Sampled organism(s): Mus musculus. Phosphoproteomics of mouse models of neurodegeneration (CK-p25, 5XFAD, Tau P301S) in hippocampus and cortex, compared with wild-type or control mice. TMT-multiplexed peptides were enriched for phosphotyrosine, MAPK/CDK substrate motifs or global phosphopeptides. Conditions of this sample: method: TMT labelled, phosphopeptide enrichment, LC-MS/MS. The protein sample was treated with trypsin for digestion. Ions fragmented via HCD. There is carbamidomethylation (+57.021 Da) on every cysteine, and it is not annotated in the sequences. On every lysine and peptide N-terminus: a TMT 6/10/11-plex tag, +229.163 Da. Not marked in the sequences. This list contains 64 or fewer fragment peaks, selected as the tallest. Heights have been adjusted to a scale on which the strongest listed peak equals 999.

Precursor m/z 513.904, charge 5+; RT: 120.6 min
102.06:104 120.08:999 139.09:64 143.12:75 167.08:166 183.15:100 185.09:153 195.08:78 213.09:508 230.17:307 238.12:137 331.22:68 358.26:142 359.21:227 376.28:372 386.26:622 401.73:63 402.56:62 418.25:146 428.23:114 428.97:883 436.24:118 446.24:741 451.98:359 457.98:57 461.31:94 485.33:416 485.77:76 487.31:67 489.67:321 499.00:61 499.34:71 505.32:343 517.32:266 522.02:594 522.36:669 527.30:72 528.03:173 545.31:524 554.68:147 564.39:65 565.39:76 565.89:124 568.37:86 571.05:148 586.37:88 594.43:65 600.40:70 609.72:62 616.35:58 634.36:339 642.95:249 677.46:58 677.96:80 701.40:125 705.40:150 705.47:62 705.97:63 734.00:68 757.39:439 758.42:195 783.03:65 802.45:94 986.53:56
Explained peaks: y1 +K at 376.28, y4^2 +PKK at 594.43, y5^2 +P at 642.95, y5^3 at 428.97, y8^3 +PLS[Phospho] at 554.68, b1 +E at 359.21, b2 +S at 446.24, b3 +V at 545.31, b5 +PD at 757.39, y1-H2O at 358.26, y6-H3PO4^2 at 677.46, y7-H3PO4^2 at 734.00, b2-H2O at 428.23, b3-H2O at 527.30, a1 at 331.22, a2 at 418.25, a3 at 517.32, internal-PD-CO at 185.09, internal-PD at 213.09, imm E at 102.06, imm F at 120.08, whole tag at 230.17, y6-H3PO4^2 13C at 677.96
Sequence: ESVPDFPLS[Phospho]PPKKK
Probability: 99%
Molecular formula: C105[13C]16H198N21[15N]4O32P
Bonds covered: 8 of 13
Protein: Stathmin (Stmn1, P54227)
Organism: Mus musculus
Precursor neutral mass: 2564.484 Da